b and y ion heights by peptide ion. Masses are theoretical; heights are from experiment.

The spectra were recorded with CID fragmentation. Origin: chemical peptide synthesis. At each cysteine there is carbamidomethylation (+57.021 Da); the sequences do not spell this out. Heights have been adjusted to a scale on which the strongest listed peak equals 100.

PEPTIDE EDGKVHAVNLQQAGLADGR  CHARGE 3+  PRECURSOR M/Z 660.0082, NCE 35
215.600 3 b4^2
232.140 33 y2
245.077 1 b2
302.098 1 b3
330.177 2 y7^2
347.167 14 y3
369.182 2 b7^2
394.206 6 y8^2
418.204 29 y4
418.717 8 b8^2
430.193 2 b4
458.236 7 y9^2
475.738 6 b9^2
514.778 11 y10^2
529.262 6 b5
531.289 19 y5
532.280 13 b10^2
571.799 10 y11^2
588.310 100 y6
596.309 31 b11^2
621.333 11 y12^2
666.321 3 b6
695.857 25 b13^2
724.368 11 b14^2
725.381 12 y14^2
737.358 6 b7
774.916 3 y15^2
780.910 19 b15^2
787.406 40 y8
816.429 12 b16^2
836.426 14 b8
838.963 1 y16^2
867.474 5 y17^2
873.942 35 b17^2
902.453 2 b18^2
915.464 17 y9
924.987 2 y18^2
950.469 5 b9
1028.548 4 y10
1063.553 5 b10
1142.591 4 y11
1191.612 4 b11

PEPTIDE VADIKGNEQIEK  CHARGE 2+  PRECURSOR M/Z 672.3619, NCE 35
276.155 5 y2
286.140 31 b3
389.239 5 y3
399.224 11 b4
473.254 13 y8^2
478.246 2 b9^2
517.298 9 y4
527.319 3 b5
529.796 56 y9^2
584.340 5 b6
587.309 31 y10^2
599.309 1 b11^2
622.828 17 y11^2
646.341 4 y5
698.383 2 b7
760.384 8 y6
817.405 100 y7
827.426 7 b8
945.500 47 y8
955.484 7 b9
1058.584 6 y9
1068.568 11 b10
1173.611 4 y10
1197.611 11 b11

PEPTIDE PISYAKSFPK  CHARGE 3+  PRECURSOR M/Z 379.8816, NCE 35
147.113 7 y1
211.144 15 b2
239.637 2 y4^2
244.166 19 y2
298.176 6 b3
303.684 5 y5^2
330.689 2 b6^2
339.203 5 y6^2
374.205 26 b7^2
391.234 6 y3
420.734 10 y7^2
447.740 14 b8^2
461.239 8 b4
464.250 100 y8^2
478.266 37 y4
496.266 6 b9^2
520.792 92 y9^2
532.277 10 b5
606.361 7 y5
660.372 5 b6
677.398 11 y6
840.461 2 y7
894.472 3 b8

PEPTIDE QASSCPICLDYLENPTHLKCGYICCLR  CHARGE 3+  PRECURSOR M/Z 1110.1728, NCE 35
608.264 2 y4
615.283 2 y9^2
671.825 2 y10^2
721.348 2 y5
740.354 3 y11^2
744.334 1 b7
839.405 15 y13^2
884.412 2 y6
896.426 16 y14^2
941.433 3 y7
960.948 7 y15^2
1017.449 11 b9
1099.021 32 y17^2
1101.464 10 y8
1114.527 3 b19^2
1132.476 1 b10
1156.535 19 y18^2
1213.077 14 y19^2
1229.559 5 y9
1293.092 46 y20^2
1295.539 2 b11
1342.643 4 y10
1349.634 4 y21^2
1398.160 100 y22^2
1478.176 17 y23^2
1479.702 4 y11
1521.158 3 b25^2
1521.692 10 y24^2
1537.666 1 b13
1565.208 22 y25^2
1577.700 1 b26^2
1600.726 1 y26^2

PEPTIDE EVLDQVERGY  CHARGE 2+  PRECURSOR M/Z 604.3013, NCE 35
182.081 6 y1
229.118 21 b2
239.103 22 y2
342.202 6 b3
376.190 2 y6^2
395.204 65 y3
433.704 6 y7^2
457.229 9 b4
485.254 12 b8^2
490.246 40 y8^2
513.764 21 b9^2
524.246 100 y4
539.780 2 y9^2
585.288 11 b5
623.315 59 y5
684.356 16 b6
751.373 34 y6
813.399 12 b7
866.400 61 y7
969.500 22 b8
979.484 40 y8
1026.521 11 b9

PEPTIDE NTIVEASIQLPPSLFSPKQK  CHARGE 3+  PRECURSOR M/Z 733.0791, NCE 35
216.098 2 b2
329.182 8 b3
428.250 5 b4
500.319 1 y4
516.298 1 y9^2
557.293 3 b5
564.824 12 y10^2
587.351 2 y5
621.366 12 y11^2
628.330 5 b6
685.396 24 y12^2
715.362 16 b7
741.938 6 y13^2
785.454 23 y14^2
820.972 22 y15^2
828.446 3 b8
885.493 45 y16^2
935.028 100 y17^2
956.505 4 b9
962.033 4 b18^2
991.570 38 y18^2
1026.062 2 b19^2
1031.588 2 y9
1042.094 1 y19^2
1069.589 4 b10
1128.641 4 y10

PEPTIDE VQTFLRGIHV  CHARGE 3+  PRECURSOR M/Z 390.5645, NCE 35
228.134 9 b2
373.221 4 b6^2
421.256 4 y7^2
471.780 100 y8^2
526.804 33 b9^2
535.809 17 y9^2

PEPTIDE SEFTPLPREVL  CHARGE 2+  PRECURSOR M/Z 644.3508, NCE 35
217.082 8 b2
231.170 2 y2
364.150 11 b3
412.255 15 y7^2
462.779 6 y8^2
465.198 43 b4
516.314 2 y4
529.269 5 b9^2
536.313 19 y9^2
562.251 2 b5
578.803 37 b10^2
613.367 39 y5
675.335 19 b6
726.451 2 y6
772.388 2 b7
823.504 100 y7
924.551 16 y8
1057.531 3 b9
1071.620 7 y9
1156.600 2 b10

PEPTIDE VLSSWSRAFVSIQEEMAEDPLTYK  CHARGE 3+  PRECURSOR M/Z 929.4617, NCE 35
310.176 6 y2
311.184 1 y5^2
368.697 1 y6^2
387.224 3 b4
408.722 2 b7^2
411.224 13 y3
433.219 1 y7^2
517.775 2 b9^2
524.308 2 y4
534.258 1 y9^2
567.309 4 b10^2
573.303 2 b5
598.779 3 y10^2
621.361 44 y5
660.335 2 b6
663.300 3 y11^2
667.367 4 b12^2
727.329 10 y12^2
731.396 10 b13^2
736.388 57 y6
783.871 6 y13^2
795.917 10 b14^2
816.436 13 b7
827.387 15 y14^2
860.439 24 b15^2
865.430 100 y7
876.922 13 y15^2
887.473 11 b8
936.467 15 y8
950.456 2 y16^2
961.477 25 b17^2
985.974 2 y17^2
1025.999 50 b18^2
1034.542 15 b9
1064.025 2 y18^2
1067.508 25 y9
1083.512 41 b19^2
1107.541 4 y19^2
1132.039 2 b20^2
1133.610 39 b10
1188.581 37 b21^2
1196.550 15 y10
1220.642 8 b11
1239.104 35 b22^2
1244.097 2 y21^2
1287.613 7 y22^2
1320.636 20 b23^2
1325.593 14 y11
1333.726 12 b12
1344.155 2 y23^2
1453.651 9 y12
1461.785 4 b13
1653.768 3 y14

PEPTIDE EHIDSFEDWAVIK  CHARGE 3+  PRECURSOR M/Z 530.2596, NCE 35
260.197 24 y2
308.694 7 y5^2
359.265 18 y3
365.164 17 b6^2
366.208 30 y6^2
380.193 2 b3
429.685 60 b7^2
430.302 82 y4
487.199 41 b8^2
495.220 7 b4
504.263 11 y8^2
547.779 1 y9^2
580.238 26 b9^2
582.252 17 b5
615.757 17 b10^2
616.382 48 y5
665.291 74 b11^2
721.833 95 b12^2
729.320 38 b6
730.364 13 y12^2
731.409 100 y6
858.363 15 b7
860.451 41 y7
973.390 7 b8
1230.506 1 b10
1329.575 1 b11

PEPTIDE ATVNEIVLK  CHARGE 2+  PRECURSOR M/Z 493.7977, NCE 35
147.113 7 y1
173.092 21 b2
260.197 21 y2
272.160 1 b3
358.221 3 y6^2
359.265 25 y3
386.203 6 b4
407.755 51 y7^2
458.279 18 y8^2
472.349 24 y4
515.246 6 b5
601.392 21 y5
628.330 7 b6
715.435 92 y6
727.398 8 b7
814.503 100 y7
840.483 8 b8
915.551 1 y8